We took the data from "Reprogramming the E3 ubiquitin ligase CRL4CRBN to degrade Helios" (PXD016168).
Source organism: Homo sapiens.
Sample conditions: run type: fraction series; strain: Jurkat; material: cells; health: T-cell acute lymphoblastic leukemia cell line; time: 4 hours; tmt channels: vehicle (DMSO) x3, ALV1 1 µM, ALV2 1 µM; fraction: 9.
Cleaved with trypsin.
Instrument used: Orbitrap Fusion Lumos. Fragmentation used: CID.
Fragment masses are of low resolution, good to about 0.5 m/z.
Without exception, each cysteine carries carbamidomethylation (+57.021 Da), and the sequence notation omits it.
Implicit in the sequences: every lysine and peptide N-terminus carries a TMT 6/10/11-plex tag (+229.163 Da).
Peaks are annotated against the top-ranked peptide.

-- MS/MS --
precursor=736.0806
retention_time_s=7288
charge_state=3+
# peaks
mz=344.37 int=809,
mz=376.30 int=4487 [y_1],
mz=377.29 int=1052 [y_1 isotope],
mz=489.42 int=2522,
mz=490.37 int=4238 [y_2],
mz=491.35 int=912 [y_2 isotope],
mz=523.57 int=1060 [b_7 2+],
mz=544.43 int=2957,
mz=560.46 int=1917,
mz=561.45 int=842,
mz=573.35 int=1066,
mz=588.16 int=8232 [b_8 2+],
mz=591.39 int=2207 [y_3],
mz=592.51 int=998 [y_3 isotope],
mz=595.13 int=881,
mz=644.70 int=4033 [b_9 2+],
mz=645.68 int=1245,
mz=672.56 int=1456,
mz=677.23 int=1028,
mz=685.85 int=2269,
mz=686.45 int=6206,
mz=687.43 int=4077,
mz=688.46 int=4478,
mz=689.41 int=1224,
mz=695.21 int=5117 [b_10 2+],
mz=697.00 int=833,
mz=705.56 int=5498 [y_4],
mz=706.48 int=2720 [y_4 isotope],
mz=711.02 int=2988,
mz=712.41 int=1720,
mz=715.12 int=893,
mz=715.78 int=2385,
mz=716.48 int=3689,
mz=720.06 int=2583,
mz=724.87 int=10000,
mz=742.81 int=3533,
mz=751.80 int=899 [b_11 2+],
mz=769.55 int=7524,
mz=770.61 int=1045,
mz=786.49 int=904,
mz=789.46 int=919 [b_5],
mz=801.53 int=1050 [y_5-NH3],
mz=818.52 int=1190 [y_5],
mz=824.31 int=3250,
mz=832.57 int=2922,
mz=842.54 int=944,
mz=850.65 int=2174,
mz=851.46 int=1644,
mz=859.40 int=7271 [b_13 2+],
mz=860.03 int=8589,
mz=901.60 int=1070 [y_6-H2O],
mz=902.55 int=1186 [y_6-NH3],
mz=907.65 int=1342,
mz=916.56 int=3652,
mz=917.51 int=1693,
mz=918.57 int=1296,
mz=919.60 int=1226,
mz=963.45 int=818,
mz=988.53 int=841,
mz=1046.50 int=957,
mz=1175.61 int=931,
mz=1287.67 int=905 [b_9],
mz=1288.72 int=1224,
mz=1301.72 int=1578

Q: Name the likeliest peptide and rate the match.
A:
1. QLNGFQQEITLNTNK (prob. 99%)

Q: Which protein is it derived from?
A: Nesprin-2 (SYNE2, Q8WXH0), residues 6285 to 6299.

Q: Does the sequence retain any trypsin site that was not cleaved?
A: None present.

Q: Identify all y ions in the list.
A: y1, y2, y3, y4 and y5.